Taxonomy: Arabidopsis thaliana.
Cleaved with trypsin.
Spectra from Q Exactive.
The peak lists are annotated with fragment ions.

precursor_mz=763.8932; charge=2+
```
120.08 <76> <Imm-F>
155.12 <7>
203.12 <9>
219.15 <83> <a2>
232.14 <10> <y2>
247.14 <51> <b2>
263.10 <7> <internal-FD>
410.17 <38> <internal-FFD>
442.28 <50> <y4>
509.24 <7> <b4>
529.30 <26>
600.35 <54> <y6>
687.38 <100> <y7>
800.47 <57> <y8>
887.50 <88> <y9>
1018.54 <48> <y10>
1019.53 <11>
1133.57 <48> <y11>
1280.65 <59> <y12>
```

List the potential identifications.
  VFFDMSLSGTPIGR	confident, 99%

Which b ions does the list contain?
b2 and b4.

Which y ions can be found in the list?
y2, y4, y6, y7, y8, y9, y10, y11 and y12.